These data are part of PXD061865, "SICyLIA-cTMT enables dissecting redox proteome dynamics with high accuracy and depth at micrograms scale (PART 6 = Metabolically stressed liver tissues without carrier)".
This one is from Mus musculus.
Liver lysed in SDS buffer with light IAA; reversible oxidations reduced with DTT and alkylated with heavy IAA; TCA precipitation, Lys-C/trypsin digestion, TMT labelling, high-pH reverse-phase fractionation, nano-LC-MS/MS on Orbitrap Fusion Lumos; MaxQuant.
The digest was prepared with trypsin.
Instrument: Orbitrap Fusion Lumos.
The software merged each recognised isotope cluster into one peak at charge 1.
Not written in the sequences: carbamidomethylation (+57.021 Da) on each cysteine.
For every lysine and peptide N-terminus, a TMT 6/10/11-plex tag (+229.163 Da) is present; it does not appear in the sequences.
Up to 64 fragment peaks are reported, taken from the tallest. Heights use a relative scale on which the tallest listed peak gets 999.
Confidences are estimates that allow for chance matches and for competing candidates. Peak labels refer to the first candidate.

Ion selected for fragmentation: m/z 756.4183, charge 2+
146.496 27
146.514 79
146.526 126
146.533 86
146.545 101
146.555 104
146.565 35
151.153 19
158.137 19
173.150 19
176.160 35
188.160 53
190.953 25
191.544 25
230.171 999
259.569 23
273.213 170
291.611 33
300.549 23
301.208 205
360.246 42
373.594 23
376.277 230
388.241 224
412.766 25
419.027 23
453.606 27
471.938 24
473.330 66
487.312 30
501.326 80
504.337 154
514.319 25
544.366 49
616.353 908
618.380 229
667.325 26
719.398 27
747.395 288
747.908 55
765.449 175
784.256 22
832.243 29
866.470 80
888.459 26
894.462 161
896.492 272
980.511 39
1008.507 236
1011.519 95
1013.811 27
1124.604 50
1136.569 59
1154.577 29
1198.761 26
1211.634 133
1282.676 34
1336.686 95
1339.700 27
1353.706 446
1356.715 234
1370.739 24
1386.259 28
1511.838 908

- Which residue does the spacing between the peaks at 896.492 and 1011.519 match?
  The difference is 115.027, which corresponds to aspartate (D), residue mass 115.027.

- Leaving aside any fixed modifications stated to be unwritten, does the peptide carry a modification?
  No, there is none to report.

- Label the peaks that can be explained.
  230.171: cleaved tag
273.213: a1
301.208: b1
360.246: a2
376.277: y1
388.241: b2
473.330: a3
487.312: y2-NH3
501.326: b3
504.337: y2
616.353: b4
618.380: y3
719.398: a5
747.395: b5
747.908: prec-NH3^2
765.449: y4
866.470: a6
894.462: b6
896.492: y5
980.511: a7
1008.507: b7
1011.519: y6
1124.604: y7
1136.569: b8
1211.634: y8
1511.838: prec

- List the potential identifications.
  ASLDMFNQK - high

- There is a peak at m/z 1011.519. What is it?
  Assignment for m/z 1011.519: y6, i.e. the last 6 residues (DMFNQK), charge 1+.

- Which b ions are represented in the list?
  b1, b2, b3, b4, b5, b6, b7 and b8.

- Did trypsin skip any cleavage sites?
  None were missed.

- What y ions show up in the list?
  y1, y2, y3, y4, y5, y6, y7 and y8.